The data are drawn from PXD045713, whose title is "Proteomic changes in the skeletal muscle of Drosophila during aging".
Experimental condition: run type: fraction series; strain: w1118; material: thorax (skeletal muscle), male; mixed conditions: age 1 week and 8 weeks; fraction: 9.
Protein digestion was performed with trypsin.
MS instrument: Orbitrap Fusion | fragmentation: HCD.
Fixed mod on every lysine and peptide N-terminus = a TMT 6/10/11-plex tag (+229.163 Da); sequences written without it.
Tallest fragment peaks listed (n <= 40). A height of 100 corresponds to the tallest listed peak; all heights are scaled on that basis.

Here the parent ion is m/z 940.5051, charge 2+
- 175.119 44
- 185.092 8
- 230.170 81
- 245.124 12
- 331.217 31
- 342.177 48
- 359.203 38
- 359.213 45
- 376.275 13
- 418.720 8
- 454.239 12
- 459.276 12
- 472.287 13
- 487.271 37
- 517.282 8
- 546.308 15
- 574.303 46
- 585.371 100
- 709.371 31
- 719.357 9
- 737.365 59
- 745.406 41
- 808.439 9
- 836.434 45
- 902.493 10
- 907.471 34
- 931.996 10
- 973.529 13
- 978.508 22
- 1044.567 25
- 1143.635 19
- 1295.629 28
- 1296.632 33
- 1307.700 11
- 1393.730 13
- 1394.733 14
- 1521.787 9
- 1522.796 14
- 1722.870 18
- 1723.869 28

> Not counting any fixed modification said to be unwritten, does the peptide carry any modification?
None.

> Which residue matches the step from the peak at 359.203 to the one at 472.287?
Here the gap is 113.084, a match for leucine or isoleucine (L/I) with its residue mass of 113.084.

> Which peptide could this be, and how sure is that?
EQSYVAATTDIIPSR (confidence 99%)

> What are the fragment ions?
[(175.119, "y1"), (185.092, "internal-PS"), (230.170, "tag ion"), (245.124, "y2-NH3"), (331.217, "a1"), (342.177, "y3-NH3"), (359.203, "y3"), (359.213, "b1"), (459.276, "a2"), (472.287, "y4"), (487.271, "b2"), (546.308, "a3"), (574.303, "b3"), (585.371, "y5"), (709.371, "a4"), (719.357, "b4-H2O"), (737.365, "b4"), (808.439, "a5"), (836.434, "b5"), (902.493, "y8"), (907.471, "b6"), (931.996, "parent-NH3^2"), (973.529, "y9"), (978.508, "b7"), (1044.567, "y10"), (1143.635, "y11"), (1295.629, "b10"), (1296.632, "b10 13C"), (1393.730, "y13"), (1394.733, "y13 13C"), (1521.787, "b12"), (1522.796, "b12 13C")]